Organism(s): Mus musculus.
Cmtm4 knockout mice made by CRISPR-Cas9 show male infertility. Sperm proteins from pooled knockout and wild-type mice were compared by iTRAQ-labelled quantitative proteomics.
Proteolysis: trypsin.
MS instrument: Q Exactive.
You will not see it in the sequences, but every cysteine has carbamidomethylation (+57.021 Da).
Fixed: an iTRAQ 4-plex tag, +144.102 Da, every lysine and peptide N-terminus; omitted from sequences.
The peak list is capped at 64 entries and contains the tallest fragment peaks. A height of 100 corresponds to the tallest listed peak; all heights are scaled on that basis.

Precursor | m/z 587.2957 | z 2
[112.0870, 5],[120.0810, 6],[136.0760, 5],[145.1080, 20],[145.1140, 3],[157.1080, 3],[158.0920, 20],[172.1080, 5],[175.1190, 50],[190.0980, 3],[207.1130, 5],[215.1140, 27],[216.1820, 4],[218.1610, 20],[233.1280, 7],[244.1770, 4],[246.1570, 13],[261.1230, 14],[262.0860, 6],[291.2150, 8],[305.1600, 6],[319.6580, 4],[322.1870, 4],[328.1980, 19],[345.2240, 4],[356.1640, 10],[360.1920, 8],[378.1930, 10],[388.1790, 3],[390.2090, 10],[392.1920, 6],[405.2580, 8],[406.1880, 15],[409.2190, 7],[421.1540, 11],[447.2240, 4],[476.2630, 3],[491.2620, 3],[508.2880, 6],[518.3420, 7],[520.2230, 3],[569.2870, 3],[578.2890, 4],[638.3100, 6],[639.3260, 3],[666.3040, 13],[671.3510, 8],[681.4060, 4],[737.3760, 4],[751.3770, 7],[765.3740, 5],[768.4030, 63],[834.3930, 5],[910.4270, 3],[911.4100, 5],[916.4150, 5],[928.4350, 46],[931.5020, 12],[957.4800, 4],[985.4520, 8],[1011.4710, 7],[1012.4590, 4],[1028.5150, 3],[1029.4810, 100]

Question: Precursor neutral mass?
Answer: By the relation M = (m/z − 1.00728) × 2, M is 1172.577 Da.

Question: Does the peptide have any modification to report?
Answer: Nope.

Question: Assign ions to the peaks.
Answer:
175.1190 y1 +R
322.1870 y2 +F
409.2190 y3 +S
508.2880 y4 +V
671.3510 y5 +Y
768.4030 y6 +P
928.4350 y7 +C
246.1570 b1 +T
406.1880 b2 +C
666.3040 b4 +PY
765.3740 b5 +V
157.1080 y1-18
158.0920 y1-17
305.1600 y2-17
392.1920 y3-17
491.2620 y4-17
751.3770 y6-17
910.4270 y7-18
911.4100 y7-17
388.1790 b2-18
834.3930 b6-18
218.1610 a1
378.1930 a2
638.3100 a4
737.3760 a5
578.2890 prec-18^2
233.1280 internal PY-28
261.1230 internal PY
360.1920 internal PYV
421.1540 internal CPY
447.2240 internal PYVS
520.2230 internal CPYV
112.0870 imm. R-17
120.0810 imm. F
136.0760 imm. Y
145.1080 cleaved tag

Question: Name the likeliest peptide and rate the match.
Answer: TCPYVSFR
Confidence: 99%

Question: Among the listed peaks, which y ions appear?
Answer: y1, y2, y3, y4, y5, y6 and y7.